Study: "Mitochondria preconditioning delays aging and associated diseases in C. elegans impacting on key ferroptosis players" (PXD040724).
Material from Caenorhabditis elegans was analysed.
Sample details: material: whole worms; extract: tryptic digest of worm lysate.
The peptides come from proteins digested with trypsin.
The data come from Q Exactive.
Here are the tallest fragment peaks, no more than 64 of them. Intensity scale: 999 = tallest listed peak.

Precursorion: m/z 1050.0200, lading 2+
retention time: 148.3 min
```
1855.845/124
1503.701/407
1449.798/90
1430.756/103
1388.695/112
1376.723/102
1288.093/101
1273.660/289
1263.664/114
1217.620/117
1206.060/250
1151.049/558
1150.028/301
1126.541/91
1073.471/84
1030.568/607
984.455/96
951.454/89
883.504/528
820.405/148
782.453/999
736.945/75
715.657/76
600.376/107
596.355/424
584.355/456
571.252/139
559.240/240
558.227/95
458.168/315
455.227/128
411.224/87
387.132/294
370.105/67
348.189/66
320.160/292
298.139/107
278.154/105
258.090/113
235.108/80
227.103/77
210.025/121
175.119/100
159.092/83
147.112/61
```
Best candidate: VGYYIDDGWFTPTPALQR
How sure: very high
Other candidates: none found
Elemental formula: C99H139N23O28; Calculated mass: 2098.0160 Da; Precursor error: +4.5 ppm; Share of listed intensity explained: 43%; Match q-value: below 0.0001; From protein: Fatty acid amide hydrolase 1 (faah-1, Q17449); Protein's organism: Caenorhabditis elegans; Observed mass: 2098.025 Da; Residues the ladder does not order: V1-Y3, Y4-I5, G8-W9, P12-T13, P14-Q17
Fragment annotation: 175.119 (y1), 584.355 (y5), 782.453 (y7), 883.504 (y8), 1030.568 (y9), 1273.660 (y11), 1388.695 (y12), 1503.701 (y13), 320.160 (b3), 159.092 (imm. W)